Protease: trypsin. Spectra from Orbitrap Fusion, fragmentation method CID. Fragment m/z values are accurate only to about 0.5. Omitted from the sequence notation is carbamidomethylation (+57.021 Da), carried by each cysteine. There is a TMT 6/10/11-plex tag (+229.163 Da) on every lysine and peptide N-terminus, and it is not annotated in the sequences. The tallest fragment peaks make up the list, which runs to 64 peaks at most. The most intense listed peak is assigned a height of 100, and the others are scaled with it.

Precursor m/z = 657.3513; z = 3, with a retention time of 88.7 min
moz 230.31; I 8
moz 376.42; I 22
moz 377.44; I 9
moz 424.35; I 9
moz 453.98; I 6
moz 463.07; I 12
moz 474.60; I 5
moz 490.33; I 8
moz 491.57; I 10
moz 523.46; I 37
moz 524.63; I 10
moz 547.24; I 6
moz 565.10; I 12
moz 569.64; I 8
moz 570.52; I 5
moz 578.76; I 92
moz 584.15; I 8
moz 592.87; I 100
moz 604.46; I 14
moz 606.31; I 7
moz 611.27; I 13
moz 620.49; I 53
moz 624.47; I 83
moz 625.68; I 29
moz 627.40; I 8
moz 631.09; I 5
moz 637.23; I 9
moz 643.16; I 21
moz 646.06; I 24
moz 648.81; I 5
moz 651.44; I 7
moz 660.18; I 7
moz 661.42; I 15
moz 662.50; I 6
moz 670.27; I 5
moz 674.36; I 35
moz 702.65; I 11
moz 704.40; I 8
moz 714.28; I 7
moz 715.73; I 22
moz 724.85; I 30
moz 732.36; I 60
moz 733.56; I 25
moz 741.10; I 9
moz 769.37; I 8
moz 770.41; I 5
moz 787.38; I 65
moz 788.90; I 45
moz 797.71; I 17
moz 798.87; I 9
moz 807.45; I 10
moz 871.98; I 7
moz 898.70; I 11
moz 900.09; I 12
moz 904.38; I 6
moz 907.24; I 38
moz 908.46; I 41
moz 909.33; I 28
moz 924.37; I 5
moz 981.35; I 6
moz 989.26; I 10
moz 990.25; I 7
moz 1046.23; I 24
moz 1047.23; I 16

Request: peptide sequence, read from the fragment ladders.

Precursor m/z 657.3513 at 3+ works out to 1969.032 Da neutral mass.

Take water plus a proton (19.018) as the start and read the y series from the C-terminus:
y1 376.42: +357.40 = K(+229.16)
y2 523.46: +147.04 = F
y3 624.47: +101.01 = T
y4 787.38: +162.91 = Y
y5 924.37: +136.99 = H
Spacing between the final y ion and MH+: 1045.67 = a gap (residues unknown)

Here is the b series, read from the N-terminus and starting from a proton (1.007):
b2 490.33: +489.32 = a gap (could be E + M, or F + L/I, or L/I + M(+15.99), or P + Y, after taking off the terminal +229.16, in either order)
b3 547.24: +56.91 = G
b4 661.42: +114.18 = N
b5 732.36: +70.94 = A

Across the two ladders, b 732.36 to the complement of y 924.37: 314.32 = a gap (could be Q + W, in either order)

What the steps support is <gap 489.32>GNA<gap 314.32>HYTFK; they leave the rest open.

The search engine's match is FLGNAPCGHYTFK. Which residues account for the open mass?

- (+229.16)-FL: calculated 489.315, observed 489.32
- PC(+57.02)G: calculated 314.105, observed 314.32
Peptide mass: 1969.029 Da (calculated).

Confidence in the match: 99%
Labelled peaks: 624.47 (y3); 787.38 (y4); 732.36 (b5); 523.46 (y2); 724.85 (b11 2+); 733.56 (b5 iso1); 376.42 (y1); 797.71 (y12 2+); 661.42 (b4); 463.07 (y5 2+); 491.57 (y6 2+); 524.63 (y2 iso1); 741.10 (y11 2+); 769.37 (y4-H2O); 490.33 (b2); 651.44 (parent-H2O 3+); 606.31 (y3-H2O); 547.24 (b3); 662.50 (b4 iso1); 924.37 (y5)